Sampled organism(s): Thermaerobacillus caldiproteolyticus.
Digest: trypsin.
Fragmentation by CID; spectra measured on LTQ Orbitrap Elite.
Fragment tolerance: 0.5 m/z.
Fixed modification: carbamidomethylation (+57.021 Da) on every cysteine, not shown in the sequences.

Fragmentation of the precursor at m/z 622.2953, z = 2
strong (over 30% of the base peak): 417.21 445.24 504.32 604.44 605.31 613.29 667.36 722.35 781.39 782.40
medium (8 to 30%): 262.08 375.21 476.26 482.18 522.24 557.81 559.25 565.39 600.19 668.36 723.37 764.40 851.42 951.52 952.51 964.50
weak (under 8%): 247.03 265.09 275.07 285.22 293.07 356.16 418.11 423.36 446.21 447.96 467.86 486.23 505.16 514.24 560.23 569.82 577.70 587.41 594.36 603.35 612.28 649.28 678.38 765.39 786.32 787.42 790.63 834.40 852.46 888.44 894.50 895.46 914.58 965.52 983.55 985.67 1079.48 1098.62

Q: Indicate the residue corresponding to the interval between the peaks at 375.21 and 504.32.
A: Spacing 129.11 -> glutamate (E), residue mass 129.04.

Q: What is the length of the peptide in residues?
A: 10 residues in total.

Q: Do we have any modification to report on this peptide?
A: No, there is none to report.

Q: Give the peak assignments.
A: y2 +DK = 262.08 | y3 +L = 375.21 | y4 +E = 504.32 | y5 +Y = 667.36 | y6 +N = 781.39 | y7 +L = 894.50 | y8 +G = 951.52 | y8++ = 476.26 | y9++ +Y = 557.81 | b2 +EY = 293.07 | y4-H2O = 486.23 | y5-H2O = 649.28 | y6-NH3 = 764.40 | b2-H2O = 275.07 | b4-H2O = 445.24 | b5-H2O = 559.25 | b6-H2O = 722.35 | b7-H2O = 851.42 | b8-H2O = 964.50 | b9-H2O = 1079.48 | a2 = 265.09 | prec-H2O++ = 613.29 | y4 isotope = 505.16 | y5 isotope = 668.36 | y6-NH3 isotope = 765.39 | y6 isotope = 782.40 | y8 isotope = 952.51

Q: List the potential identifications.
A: EYGLNYELDK
Est. probability: 99%

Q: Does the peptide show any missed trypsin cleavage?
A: No site was missed.

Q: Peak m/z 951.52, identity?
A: The annotation at m/z 951.52 is y8, which stands for the last 8 residues (GLNYELDK), charge 1+.

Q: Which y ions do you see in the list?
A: y2, y3, y4, y5, y6, y7, y8 and y9.

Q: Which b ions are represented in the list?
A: b2.